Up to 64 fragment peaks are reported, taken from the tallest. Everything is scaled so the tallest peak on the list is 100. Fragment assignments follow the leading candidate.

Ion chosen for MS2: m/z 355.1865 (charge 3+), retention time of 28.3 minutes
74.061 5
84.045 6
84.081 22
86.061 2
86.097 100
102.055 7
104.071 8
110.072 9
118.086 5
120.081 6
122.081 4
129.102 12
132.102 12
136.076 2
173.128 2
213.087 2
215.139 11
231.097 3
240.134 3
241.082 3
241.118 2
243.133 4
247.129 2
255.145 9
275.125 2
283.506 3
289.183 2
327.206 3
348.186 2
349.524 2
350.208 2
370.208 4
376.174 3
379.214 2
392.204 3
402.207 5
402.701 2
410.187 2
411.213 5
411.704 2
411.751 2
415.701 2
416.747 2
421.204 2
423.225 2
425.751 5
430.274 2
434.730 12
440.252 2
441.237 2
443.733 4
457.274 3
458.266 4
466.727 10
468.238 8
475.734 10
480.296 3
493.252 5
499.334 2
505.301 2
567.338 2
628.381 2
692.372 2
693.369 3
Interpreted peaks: 132.102 y1 +I; 692.372 y5; 411.213 y6²⁺ +E; 475.734 y7²⁺ +E; 243.133 b2 +LE; 466.727 b7²⁺; 499.334 y4-CH4SO; 628.381 y5-CH4SO; 379.214 y6-CH4SO²⁺; 402.207 y6-H2O²⁺; 402.701 y6-NH3²⁺; 443.733 y7-CH4SO²⁺; 215.139 a2; 84.045 imm E-H2O; 84.081 imm K-NH3; 86.097 imm L/I; 102.055 imm E
Sequences that fit:
#1 LEEEM[+15.9949]RKI - 0.60
#2 LEEEM[+15.9949]RKL - 0.30
I/L variants: identical fragment masses.

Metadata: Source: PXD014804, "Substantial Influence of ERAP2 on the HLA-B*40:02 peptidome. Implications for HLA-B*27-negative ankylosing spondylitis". The sample was taken from Homo sapiens. Recorded for this sample: strain: HMy2.C1R transfected with HLA-B*40:02; material: B lymphoblastoid cells; extract: HLA class I-bound peptides (W6/32 immunoaffinity, acid elution). Protease treatment was omitted before the peptides were measured. MS/MS on Q Exactive, fragmentation by HCD.